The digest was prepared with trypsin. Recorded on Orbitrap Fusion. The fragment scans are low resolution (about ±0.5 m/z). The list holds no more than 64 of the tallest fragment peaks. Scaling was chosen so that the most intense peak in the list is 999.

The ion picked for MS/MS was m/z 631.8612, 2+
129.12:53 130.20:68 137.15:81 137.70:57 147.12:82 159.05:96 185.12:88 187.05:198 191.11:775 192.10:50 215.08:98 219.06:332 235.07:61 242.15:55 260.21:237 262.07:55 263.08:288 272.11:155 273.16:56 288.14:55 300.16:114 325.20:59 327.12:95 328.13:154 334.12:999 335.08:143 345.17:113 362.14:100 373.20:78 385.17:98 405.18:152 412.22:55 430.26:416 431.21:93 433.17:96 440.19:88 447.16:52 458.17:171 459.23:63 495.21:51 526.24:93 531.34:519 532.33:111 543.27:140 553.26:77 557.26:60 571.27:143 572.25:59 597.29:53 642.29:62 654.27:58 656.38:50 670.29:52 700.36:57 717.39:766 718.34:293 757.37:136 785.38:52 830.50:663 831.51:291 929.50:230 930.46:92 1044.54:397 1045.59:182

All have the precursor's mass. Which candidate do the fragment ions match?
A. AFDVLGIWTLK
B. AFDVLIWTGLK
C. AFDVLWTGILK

The answer is C. Count the b and y ions that match: 9 for A, 9 for B and 12 for C.

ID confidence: 0.99
Assignments: [(129.12, "y1-H2O"), (147.12, "y1"), (159.05, "immonium W"), (191.11, "a2"), (219.06, "b2"), (242.15, "y2-H2O"), (260.21, "y2"), (334.12, "b3"), (373.20, "y3"), (405.18, "a4"), (412.22, "y4-H2O"), (430.26, "y4"), (431.21, "y4 isotope"), (433.17, "b4"), (531.34, "y5"), (532.33, "y5 isotope"), (700.36, "y6-NH3"), (717.39, "y6"), (718.34, "y6 isotope"), (830.50, "y7"), (831.51, "y7 isotope"), (929.50, "y8"), (930.46, "y8 isotope"), (1044.54, "y9"), (1045.59, "y9 isotope")]